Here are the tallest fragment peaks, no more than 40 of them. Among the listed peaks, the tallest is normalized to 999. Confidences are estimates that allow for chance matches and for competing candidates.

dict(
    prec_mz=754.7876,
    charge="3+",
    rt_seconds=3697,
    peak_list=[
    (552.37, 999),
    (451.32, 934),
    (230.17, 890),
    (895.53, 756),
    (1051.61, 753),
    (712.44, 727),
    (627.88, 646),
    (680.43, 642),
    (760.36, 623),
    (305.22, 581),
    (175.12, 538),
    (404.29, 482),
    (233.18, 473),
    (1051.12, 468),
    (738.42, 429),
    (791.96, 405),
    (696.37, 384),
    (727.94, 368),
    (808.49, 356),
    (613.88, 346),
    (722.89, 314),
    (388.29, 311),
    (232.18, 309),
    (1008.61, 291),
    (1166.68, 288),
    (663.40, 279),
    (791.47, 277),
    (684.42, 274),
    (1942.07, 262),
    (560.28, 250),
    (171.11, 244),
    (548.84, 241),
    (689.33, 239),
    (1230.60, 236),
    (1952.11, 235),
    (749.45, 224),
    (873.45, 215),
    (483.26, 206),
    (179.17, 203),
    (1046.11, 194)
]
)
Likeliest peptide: (+304.21)-VK(+304.21)MEGTISQQTK(+304.21)
Assignment confidence: very high, 99%
Protein: Citron Rho-interacting kinase (Cit, P49025)
Residues: 1251-1262
Assignments: 451.32 (y1) | 552.37 (y2) | 680.43 (y3) | 808.49 (y4) | 895.53 (y5) | 1008.61 (y6) | 1166.68 (y8) | 404.29 (b1) | 548.84 (b4++) | 627.88 (b6++) | 684.42 (b7++) | 727.94 (b8++) | 791.96 (b9++) | 663.40 (y3-NH3) | 791.47 (y4-NH3) | 305.22 (intact tag)

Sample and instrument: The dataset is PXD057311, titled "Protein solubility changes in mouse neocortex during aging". This one is from Mus musculus. Recorded for this sample: run type: fraction series; material: neocortex; fraction: basic pH fraction 20. Digested with trypsin. The instrument was Orbitrap Exploris 480, and the fragmentation method was HCD.